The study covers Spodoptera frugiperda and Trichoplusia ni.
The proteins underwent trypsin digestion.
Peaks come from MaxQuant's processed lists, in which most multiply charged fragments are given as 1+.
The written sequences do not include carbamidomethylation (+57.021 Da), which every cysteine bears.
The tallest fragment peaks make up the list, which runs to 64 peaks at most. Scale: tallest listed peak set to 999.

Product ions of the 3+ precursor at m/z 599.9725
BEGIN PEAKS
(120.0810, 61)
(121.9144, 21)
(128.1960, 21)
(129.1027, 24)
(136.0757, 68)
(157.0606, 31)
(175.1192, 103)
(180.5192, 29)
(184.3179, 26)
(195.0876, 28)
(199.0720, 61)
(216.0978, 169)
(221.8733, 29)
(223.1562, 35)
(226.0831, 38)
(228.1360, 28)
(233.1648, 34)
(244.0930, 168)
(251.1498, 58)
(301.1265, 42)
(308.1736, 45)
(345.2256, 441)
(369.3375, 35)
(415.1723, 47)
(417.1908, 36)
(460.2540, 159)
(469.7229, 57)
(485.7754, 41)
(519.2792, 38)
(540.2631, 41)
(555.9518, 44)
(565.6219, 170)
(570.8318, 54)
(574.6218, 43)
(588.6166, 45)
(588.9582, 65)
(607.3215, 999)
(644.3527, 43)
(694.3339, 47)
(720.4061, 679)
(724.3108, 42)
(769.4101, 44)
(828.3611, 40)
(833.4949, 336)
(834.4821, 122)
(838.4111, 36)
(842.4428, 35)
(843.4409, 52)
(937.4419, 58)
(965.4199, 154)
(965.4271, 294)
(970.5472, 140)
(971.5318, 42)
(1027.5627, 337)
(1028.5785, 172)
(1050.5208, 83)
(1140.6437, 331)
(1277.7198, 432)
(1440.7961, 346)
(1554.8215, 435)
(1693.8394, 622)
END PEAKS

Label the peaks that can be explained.
- y1 +R, 175.1192
- y3 +GL, 345.2256
- y4 +D, 460.2540
- y5 +F, 607.3215
- y6 +I, 720.4061
- y7 +L, 833.4949
- y8 +H, 970.5472
- y8^2, 485.7754
- y9 +G, 1027.5627
- y10 +L, 1140.6437
- y10^2, 570.8318
- y11 +H, 1277.7198
- y12 +Y, 1440.7961
- y13 +N, 1554.8215
- y14^2 +E, 842.4428
- b2 +NE, 244.0930
- b7, 828.3611
- b8 +H, 965.4199
- y13-NH3^2, 769.4101
- b2-H2O, 226.0831
- a2, 216.0978
- int(GH), 195.0876
- int(HL-CO), 223.1562
- int(HL), 251.1498
- int(HLG), 308.1736
- int(NYH), 415.1723
- imm. F, 120.0810
- imm. Y, 136.0757

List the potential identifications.
NENYHLGHLIFDGLR (confidence 99%)

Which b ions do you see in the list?
b2, b7 and b8.

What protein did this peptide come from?
Luciferin 4-monooxygenase-like (LOC113493425, A0A7E5VFZ4, Trichoplusia ni), residues 10 to 24.